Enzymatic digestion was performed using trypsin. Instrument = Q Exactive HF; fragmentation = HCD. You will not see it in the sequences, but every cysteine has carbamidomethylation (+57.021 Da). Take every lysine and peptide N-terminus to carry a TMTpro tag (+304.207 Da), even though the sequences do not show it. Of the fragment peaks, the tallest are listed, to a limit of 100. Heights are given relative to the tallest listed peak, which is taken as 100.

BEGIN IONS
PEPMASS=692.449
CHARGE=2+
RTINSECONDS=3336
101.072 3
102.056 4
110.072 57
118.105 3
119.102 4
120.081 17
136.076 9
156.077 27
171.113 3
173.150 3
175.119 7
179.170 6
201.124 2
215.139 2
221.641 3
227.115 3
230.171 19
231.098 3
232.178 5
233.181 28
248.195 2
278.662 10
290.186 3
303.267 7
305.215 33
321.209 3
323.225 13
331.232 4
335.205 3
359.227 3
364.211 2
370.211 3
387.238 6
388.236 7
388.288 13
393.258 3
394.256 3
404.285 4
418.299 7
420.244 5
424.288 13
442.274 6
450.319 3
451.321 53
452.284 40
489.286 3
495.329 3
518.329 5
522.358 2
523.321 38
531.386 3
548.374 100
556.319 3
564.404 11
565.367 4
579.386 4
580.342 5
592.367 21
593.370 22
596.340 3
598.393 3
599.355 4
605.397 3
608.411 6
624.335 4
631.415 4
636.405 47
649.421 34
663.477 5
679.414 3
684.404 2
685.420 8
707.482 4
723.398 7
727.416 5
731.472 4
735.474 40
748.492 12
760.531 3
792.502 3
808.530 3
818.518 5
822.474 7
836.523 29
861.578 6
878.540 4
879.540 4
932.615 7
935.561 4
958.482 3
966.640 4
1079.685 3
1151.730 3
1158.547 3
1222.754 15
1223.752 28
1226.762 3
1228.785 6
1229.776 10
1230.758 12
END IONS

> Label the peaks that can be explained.
F immonium = 120.08; internal VT = 201.12; tag ion = 305.22; a1 = 424.29; y1 = 451.32; b1 = 452.28; a2 = 495.33; b2 = 523.32; y2 = 548.37; a3 = 608.41; y3-H2O = 631.42; b3 = 636.41; y3 = 649.42; a4 = 707.48; b4 = 735.47; y4 = 748.49; a5 = 808.53; b5-H2O = 818.52; b5 = 836.52; y5 = 861.58; y6 = 932.62

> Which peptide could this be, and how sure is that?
{"FALVTPK": "99%"}